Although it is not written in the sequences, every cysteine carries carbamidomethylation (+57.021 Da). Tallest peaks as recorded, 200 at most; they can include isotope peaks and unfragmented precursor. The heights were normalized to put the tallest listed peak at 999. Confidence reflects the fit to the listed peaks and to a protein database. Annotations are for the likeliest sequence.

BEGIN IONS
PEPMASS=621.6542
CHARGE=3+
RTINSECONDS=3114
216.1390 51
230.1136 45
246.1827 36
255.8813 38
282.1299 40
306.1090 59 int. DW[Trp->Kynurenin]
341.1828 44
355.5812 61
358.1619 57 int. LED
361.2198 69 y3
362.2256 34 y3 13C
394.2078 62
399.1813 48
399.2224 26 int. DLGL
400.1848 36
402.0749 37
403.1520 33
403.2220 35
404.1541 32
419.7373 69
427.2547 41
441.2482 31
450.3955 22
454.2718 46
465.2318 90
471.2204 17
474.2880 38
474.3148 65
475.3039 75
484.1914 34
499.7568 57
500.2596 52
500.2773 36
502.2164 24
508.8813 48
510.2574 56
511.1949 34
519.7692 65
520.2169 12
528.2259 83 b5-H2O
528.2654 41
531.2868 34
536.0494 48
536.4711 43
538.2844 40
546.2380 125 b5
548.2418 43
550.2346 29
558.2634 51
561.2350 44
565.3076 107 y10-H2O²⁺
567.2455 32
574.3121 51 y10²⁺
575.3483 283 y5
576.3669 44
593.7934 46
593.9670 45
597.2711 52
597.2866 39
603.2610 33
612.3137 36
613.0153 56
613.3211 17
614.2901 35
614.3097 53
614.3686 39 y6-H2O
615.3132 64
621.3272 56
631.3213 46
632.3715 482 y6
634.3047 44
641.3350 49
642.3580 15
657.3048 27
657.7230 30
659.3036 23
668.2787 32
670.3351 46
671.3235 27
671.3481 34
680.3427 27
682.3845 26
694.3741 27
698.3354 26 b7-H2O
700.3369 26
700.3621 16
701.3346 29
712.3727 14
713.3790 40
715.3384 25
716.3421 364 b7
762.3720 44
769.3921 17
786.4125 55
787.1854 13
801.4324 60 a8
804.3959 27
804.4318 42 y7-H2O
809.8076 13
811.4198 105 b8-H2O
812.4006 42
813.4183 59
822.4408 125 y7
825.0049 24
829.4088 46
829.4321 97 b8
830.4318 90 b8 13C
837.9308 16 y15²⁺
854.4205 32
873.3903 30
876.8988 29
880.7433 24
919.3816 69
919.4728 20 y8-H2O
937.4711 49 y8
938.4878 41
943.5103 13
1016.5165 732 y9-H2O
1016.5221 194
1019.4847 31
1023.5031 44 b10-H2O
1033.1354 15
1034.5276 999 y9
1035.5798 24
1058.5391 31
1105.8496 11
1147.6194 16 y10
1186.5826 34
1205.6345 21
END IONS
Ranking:
* TSLEDLGLPDW[Trp->Kynurenin]GTLSVR (prob. 90%)
Modifications: oxidation to kynurenine on W11 | Elemental formula: C81H131N21O29 | Matched intensity: 51% | Residues whose order the peaks leave open: T1-S2, L3-D5, L6-G7, T13-L14, S15-R17

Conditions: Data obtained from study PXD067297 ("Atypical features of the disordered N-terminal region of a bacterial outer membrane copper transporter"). Material from Caulobacter vibrioides NA1000 was analysed. Conditions of this sample: strain: NA1000; medium: PYE. Digestion was done with trypsin. The peptides were measured on timsTOF Pro.